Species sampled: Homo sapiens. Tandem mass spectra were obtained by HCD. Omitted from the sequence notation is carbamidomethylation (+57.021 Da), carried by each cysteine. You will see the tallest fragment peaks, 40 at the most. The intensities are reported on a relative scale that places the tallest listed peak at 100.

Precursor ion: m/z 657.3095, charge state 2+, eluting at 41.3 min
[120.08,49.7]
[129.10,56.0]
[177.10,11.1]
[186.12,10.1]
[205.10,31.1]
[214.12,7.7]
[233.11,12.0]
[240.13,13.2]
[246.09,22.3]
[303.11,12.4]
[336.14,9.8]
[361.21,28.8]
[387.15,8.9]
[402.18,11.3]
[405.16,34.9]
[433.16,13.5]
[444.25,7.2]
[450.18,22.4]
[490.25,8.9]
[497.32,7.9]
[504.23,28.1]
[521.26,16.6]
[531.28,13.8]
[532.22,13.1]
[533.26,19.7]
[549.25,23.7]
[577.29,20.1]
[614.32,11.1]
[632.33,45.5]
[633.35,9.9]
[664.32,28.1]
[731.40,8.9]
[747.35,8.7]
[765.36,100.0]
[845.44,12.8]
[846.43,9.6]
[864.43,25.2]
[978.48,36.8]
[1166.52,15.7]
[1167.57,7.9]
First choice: FGMNVTSSEKVD, probability 0.99
Cleavages seen: 9 of 11 | From protein: Phosphatidylinositol-3,5-bisphosphate 3-phosphatase MTMR14 (MTMR14, Q8NCE2) | Protein's organism: Homo sapiens | Neutral mass: 1312.604 Da | Stretches of unproven order: F1-G2, V11-D12
Fragment matches: 765.36 -> y(7); 120.08 -> F immonium; 978.48 -> y(9); 405.16 -> int TSSE; 205.10 -> b(2); 361.21 -> y(3); 664.32 -> y(6); 864.43 -> y(8); 549.25 -> b(5); 450.18 -> b(4); 246.09 -> int MN; 577.29 -> y(5); 521.26 -> a(5); 433.16 -> b(4)-NH3; 532.22 -> b(5)-NH3; 303.11 -> int GMN; 233.11 -> y(2); 402.18 -> int GMNV; 177.10 -> a(2); 186.12 -> int NV-CO; 336.14 -> b(3); 846.43 -> y(8)-H2O; 490.25 -> y(4); 747.35 -> y(7)-H2O; 214.12 -> int NV; 444.25 -> int SEKV